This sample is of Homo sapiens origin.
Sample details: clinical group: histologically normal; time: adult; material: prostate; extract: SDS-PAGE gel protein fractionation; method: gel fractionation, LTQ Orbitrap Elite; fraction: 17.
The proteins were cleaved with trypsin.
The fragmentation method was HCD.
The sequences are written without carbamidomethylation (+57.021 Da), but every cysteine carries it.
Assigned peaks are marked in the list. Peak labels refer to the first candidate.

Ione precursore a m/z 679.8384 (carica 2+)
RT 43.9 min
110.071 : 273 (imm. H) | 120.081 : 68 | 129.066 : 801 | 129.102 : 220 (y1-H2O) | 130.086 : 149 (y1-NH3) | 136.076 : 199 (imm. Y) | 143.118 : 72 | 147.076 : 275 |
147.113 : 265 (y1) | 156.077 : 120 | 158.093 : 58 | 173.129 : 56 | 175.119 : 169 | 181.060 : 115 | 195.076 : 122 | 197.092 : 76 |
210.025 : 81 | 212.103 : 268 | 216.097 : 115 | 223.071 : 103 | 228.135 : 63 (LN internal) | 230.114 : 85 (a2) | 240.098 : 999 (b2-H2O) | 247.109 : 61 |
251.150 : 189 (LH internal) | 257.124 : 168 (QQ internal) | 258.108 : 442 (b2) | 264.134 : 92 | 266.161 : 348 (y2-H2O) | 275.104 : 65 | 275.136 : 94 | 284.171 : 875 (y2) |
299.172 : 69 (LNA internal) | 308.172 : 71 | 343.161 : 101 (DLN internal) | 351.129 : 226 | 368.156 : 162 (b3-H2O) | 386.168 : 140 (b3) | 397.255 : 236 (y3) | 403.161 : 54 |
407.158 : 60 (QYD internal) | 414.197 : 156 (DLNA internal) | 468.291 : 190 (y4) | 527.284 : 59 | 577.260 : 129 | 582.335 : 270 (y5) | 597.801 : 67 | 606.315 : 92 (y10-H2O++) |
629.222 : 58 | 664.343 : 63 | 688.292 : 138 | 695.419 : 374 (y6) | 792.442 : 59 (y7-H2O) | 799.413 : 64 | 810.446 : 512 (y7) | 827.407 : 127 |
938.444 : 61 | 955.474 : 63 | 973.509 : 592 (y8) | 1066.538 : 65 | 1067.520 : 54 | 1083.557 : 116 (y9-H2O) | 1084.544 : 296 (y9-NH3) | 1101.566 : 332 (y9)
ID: (+42.01)-SQQYDLNALHK
ID confidence: almost certain, 99%
Modifications: acetylation on the N-terminus; Molecular formula: C59H91N17O20; Theoretical neutral mass: 1357.6626 Da; Error: -0.3 ppm; Cleavages seen: 9 of 10; Measured neutral mass: 1357.662 Da; Order taken from the database: S1-Q2